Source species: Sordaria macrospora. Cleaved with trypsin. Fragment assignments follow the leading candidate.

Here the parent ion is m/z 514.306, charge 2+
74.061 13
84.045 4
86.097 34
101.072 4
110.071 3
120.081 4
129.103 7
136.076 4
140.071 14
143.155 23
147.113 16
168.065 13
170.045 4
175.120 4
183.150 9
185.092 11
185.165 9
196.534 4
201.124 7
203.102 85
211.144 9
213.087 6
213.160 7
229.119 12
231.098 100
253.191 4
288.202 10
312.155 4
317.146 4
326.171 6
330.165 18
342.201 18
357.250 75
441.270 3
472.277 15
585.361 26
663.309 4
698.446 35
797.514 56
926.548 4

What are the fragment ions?
147.113 y1; 357.250 y3; 472.277 y4; 585.361 y5; 698.446 y6; 797.514 y7; 926.548 y8; 231.098 b2; 330.165 b3; 129.103 y1-H2O; 213.087 b2-H2O; 312.155 b3-H2O; 74.061 a1; 203.102 a2; 183.150 internal-PI-CO; 185.165 internal-VL-CO; 201.124 internal-EV-CO; 211.144 internal-PI; 213.160 internal-VL; 229.119 internal-EV; 326.171 internal-LDP; 342.201 internal-EVL; 441.270 internal-VLLD; 84.045 Imm-E-H2O; 86.097 Imm-L/I

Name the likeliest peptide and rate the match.
TEVLLDPIK
Estimated confidence: 99%

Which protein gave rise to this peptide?
J domain-containing protein (SMACR_01211, A0A8S8ZQ27), residues 155 to 163.

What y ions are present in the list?
y1, y3, y4, y5, y6, y7 and y8.